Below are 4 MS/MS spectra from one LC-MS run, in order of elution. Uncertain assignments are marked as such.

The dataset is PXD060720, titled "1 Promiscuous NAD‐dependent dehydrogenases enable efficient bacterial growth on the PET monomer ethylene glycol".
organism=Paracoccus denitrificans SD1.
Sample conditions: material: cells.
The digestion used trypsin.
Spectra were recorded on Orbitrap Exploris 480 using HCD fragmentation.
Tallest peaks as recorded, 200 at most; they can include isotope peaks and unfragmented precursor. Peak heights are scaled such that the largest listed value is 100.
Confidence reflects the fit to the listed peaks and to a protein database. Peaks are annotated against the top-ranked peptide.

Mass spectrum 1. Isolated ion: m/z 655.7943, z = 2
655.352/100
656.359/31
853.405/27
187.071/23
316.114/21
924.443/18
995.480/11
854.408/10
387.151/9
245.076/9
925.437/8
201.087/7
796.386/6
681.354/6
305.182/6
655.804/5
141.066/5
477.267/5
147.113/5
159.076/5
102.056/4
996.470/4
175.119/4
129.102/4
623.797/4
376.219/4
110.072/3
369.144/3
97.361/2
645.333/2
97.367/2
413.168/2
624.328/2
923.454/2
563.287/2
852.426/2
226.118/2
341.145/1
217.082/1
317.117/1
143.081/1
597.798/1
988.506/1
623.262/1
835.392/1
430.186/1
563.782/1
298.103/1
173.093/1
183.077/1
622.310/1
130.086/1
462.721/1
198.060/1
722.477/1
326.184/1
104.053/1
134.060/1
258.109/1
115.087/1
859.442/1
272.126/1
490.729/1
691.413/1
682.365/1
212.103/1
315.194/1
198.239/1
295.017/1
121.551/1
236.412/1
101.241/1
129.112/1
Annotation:
147.113,y1
305.182,y3
376.219,y4
477.267,y5
681.354,y7
796.386,y8
853.405,y9
924.443,y10
462.721,y10++
995.480,y11
187.071,b2
316.114,b3
387.151,b4
129.102,y1-H2O
130.086,y1-NH3
835.392,y9-H2O
298.103,b3-H2O
369.144,b4-H2O
159.076,a2
115.087,int(AA-CO)
143.081,int(AA)
173.093,int(TA)
183.077,int(EA-H2O)
201.087,int(EA)
217.082,int(DE-CO)
245.076,int(DE)
272.126,int(EAA)
102.056,E immonium
317.117,b3 isotope
854.408,y9 isotope
Proposed peptide: ADEAAGN(+0.98)GFTASAK
Match probability: 99%

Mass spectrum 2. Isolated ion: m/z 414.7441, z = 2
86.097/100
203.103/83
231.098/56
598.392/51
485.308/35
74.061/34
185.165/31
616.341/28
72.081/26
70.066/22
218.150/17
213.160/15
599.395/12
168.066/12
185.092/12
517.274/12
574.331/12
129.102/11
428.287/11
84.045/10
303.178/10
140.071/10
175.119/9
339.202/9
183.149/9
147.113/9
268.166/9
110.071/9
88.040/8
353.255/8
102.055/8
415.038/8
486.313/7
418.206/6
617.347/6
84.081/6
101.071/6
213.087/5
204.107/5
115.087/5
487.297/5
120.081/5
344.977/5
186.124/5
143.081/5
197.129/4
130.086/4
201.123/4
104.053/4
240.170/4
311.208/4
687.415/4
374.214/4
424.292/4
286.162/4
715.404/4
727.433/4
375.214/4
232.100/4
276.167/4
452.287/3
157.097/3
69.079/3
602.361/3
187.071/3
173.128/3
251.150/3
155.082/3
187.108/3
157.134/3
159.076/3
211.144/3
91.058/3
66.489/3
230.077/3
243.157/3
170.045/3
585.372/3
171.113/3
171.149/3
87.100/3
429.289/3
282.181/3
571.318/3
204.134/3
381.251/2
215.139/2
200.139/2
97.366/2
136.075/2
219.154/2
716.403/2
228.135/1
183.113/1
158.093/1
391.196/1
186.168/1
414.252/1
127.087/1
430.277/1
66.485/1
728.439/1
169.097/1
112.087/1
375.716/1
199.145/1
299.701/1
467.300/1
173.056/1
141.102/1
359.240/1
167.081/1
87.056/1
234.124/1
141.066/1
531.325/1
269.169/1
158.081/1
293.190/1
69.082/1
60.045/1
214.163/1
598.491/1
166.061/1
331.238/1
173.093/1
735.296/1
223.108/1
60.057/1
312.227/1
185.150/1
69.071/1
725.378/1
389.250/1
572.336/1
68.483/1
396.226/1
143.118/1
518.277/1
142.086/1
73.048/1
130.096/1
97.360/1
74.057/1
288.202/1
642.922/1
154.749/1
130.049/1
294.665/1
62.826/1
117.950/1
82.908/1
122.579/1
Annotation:
147.113,y1
218.150,y2
331.238,y3
428.287,y4
485.308,y5
243.157,y5++
598.392,y6
299.701,y6++
727.433,y7
231.098,b2
129.102,y1-H2O
130.086,y1-NH3
200.139,y2-H2O
201.123,y2-NH3
213.087,b2-H2O
74.061,a1
203.103,a2
127.087,int(GP-CO)
143.118,int(IG-CO)
155.082,int(GP)
171.113,int(IG)
183.149,int(PI-CO)
211.144,int(PI)
268.166,int(IGP)
282.181,int(PIA)
339.202,int(GPIA)
381.251,int(IGPI)
70.066,P immonium
84.045,E-H2O immonium
84.081,K-NH3 immonium
86.097,L/I immonium
102.055,E immonium
87.100,L/I immonium isotope
204.107,a2 isotope
219.154,y2 isotope
232.100,b2 isotope
269.169,int(IGP) isotope
429.289,y4 isotope
486.313,y5 isotope
599.395,y6 isotope
728.439,y7 isotope
Proposed peptide: TEIGPIAK
Match probability: 99%

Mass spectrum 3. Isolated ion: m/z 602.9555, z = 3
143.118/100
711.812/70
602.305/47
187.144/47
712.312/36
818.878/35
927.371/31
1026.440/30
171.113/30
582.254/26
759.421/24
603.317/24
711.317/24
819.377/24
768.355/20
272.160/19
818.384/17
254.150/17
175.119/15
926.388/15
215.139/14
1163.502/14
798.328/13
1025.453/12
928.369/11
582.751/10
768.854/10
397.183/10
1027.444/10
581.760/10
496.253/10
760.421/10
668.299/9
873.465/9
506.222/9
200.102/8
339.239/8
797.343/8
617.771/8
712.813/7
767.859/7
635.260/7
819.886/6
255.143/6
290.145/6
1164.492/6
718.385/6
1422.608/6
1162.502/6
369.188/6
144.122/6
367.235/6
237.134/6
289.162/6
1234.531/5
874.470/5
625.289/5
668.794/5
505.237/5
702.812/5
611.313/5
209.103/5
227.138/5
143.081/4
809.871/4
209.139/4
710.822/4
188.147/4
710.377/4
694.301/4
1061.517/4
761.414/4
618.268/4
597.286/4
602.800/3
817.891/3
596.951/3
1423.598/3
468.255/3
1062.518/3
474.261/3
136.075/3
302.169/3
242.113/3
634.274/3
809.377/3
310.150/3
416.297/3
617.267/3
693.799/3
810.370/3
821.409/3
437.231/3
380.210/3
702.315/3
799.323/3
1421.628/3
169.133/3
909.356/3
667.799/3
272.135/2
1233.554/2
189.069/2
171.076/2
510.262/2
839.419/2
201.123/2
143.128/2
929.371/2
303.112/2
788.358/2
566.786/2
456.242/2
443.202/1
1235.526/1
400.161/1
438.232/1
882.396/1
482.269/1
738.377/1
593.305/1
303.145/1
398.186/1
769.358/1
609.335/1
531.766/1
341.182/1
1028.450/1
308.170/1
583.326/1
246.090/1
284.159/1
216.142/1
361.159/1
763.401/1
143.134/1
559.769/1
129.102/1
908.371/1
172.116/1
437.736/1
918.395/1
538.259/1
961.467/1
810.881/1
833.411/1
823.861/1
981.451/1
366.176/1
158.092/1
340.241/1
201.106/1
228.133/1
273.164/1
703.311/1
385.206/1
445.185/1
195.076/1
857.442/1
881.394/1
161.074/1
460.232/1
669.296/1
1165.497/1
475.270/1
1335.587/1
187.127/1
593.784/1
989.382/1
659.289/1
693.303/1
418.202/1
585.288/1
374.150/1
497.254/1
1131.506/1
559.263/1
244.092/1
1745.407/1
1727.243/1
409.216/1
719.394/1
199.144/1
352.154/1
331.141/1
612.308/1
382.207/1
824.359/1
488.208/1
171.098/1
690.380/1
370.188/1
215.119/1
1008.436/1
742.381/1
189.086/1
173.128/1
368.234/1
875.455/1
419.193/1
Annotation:
175.119,y1
290.145,y2
419.193,y3
506.222,y4
635.260,y5
798.328,y6
927.371,y7
1026.440,y8
1163.502,y9
582.254,y9++
1234.531,y10
617.771,y10++
1335.587,y11
668.299,y11++
1422.608,y12
711.812,y12++
768.355,y13++
818.878,y14++
171.113,b2
272.160,b3
158.092,y1-NH3
272.135,y2-H2O
488.208,y4-H2O
909.356,y7-H2O
1008.436,y8-H2O
659.289,y11-H2O++
702.812,y12-H2O++
809.871,y14-H2O++
254.150,b3-H2O
367.235,b4-H2O
763.401,b8-H2O
382.207,b8-H2O++
143.118,a2
596.951,p-H2O+++
171.076,int(ST-H2O)
173.128,int(IS-CO)
187.144,int(IT-CO)
189.086,int(ST)
201.123,int(IS)
209.103,int(AH)
209.139,int(HV-CO)
215.139,int(IT)
237.134,int(HV)
284.159,int(TIS-H2O)
302.169,int(TIS)
308.170,int(AHV)
310.150,int(TAH)
366.176,int(HVE)
397.183,int(STAH)
136.075,Y immonium
144.122,a2 isotope
172.116,b2 isotope
188.147,int(IT-CO) isotope
216.142,int(IT) isotope
273.164,b3 isotope
368.234,b4-H2O isotope
398.186,int(STAH) isotope
582.751,y9++ isotope
597.286,p-H2O+++ isotope
618.268,y10++ isotope
703.311,y12-H2O++ isotope
712.312,y12++ isotope
712.813,y12++ 2nd isotope
768.854,y13++ isotope
769.358,y13++ 2nd isotope
810.370,y14-H2O++ isotope
819.377,y14++ isotope
928.369,y7 isotope
929.371,y7 2nd isotope
1027.444,y8 isotope
1028.450,y8 2nd isotope
1235.526,y10 isotope
Proposed peptide: GITISTAHVEYESEN(+0.98)R
Match probability: 80%

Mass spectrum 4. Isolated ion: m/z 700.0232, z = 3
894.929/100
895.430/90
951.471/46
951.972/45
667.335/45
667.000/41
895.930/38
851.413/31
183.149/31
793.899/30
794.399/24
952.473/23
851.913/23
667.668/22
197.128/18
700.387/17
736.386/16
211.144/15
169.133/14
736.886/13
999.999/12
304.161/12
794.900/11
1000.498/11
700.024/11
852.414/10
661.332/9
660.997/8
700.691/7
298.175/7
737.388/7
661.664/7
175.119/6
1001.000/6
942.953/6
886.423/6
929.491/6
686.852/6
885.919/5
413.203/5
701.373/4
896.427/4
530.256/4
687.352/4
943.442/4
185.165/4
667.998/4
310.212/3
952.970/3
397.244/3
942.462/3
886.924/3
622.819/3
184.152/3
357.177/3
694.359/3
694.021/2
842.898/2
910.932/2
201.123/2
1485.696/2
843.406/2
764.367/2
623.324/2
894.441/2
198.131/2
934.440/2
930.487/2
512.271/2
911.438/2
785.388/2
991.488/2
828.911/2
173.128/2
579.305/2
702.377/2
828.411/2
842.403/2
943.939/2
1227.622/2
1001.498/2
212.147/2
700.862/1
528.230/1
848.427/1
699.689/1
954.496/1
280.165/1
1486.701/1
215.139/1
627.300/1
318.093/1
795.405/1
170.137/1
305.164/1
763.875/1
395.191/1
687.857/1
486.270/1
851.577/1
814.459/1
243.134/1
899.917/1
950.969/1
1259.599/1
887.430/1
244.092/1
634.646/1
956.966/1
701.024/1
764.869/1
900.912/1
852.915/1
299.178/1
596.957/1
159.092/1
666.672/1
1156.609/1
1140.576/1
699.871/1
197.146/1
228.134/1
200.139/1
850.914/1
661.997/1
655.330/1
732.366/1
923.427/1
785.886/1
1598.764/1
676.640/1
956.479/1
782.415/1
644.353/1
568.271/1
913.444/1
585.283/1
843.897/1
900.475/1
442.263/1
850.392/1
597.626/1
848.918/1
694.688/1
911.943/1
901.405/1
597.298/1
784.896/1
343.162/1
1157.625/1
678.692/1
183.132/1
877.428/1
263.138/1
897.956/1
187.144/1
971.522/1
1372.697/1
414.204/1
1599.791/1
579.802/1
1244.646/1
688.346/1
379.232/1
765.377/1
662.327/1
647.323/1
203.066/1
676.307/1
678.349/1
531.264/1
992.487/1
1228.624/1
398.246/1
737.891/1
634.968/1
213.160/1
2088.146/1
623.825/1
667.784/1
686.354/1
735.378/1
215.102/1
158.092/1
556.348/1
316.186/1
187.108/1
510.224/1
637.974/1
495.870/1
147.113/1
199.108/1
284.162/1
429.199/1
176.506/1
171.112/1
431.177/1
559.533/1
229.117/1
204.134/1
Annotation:
175.119,y1
304.161,y2
530.256,y4
686.354,y5
971.522,y8
486.270,y8++
579.305,y9++
1244.646,y10
622.819,y10++
1372.697,y11
686.852,y11++
736.386,y12++
793.899,y13++
851.413,y14++
894.929,y15++
596.957,y15+++
951.471,y16++
634.646,y16+++
999.999,y17++
667.000,y17+++
197.128,b2
310.212,b3
397.244,b4
512.271,b5
627.300,b6
897.956,b16++
158.092,y1-NH3
782.415,y6-NH3
954.496,y8-NH3
1140.576,y9-NH3
1227.622,y10-NH3
785.388,y13-NH3++
842.403,y14-H2O++
842.898,y14-NH3++
885.919,y15-H2O++
886.423,y15-NH3++
942.462,y16-H2O++
942.953,y16-NH3++
991.488,y17-NH3++
379.232,b4-H2O
169.133,a2
694.021,p-H2O+++
700.024,p+++
173.128,int(LS-CO)
183.149,int(PL-CO)
187.108,int(DV-CO)
187.144,int(TL-CO)
200.139,int(VQ-CO)
201.123,int(LS)
203.066,int(SN(+0.98))
211.144,int(PL)
215.102,int(DV)
215.139,int(TL)
228.134,int(VQ)
280.165,int(PLS-H2O)
298.175,int(PLS)
318.093,int(SN(+0.98)D)
343.162,int(DVQ)
413.203,int(PLSN(+0.98))
431.177,int(LSN(+0.98)D)
528.230,int(PLSN(+0.98)D)
159.092,W immonium
170.137,a2 isotope
184.152,int(PL-CO) isotope
198.131,b2 isotope
212.147,int(PL) isotope
299.178,int(PLS) isotope
305.164,y2 isotope
398.246,b4 isotope
414.204,int(PLSN(+0.98)) isotope
531.264,y4 isotope
579.802,y9++ isotope
623.324,y10++ isotope
623.825,y10++ 2nd isotope
667.335,y17+++ isotope
667.668,y17+++ 2nd isotope
667.998,y17+++ 3rd isotope
687.352,y11++ isotope
687.857,y11++ 2nd isotope
694.359,p-H2O+++ isotope
694.688,p-H2O+++ 2nd isotope
736.886,y12++ isotope
737.388,y12++ 2nd isotope
737.891,y12++ 3rd isotope
785.886,y13-NH3++ isotope
794.399,y13++ isotope
794.900,y13++ 2nd isotope
795.405,y13++ 3rd isotope
843.406,y14-NH3++ isotope
851.913,y14++ isotope
852.414,y14++ 2nd isotope
852.915,y14++ 3rd isotope
886.924,y15-NH3++ isotope
887.430,y15-NH3++ 2nd isotope
895.430,y15++ isotope
895.930,y15++ 2nd isotope
896.427,y15++ 3rd isotope
951.972,y16++ isotope
952.473,y16++ 2nd isotope
952.970,y16++ 3rd isotope
1000.498,y17++ isotope
1001.000,y17++ 2nd isotope
1001.498,y17++ 3rd isotope
1228.624,y10-NH3 isotope
Proposed peptide: VPLSN(+0.98)DVQSWATLRPEER
Match probability: 99%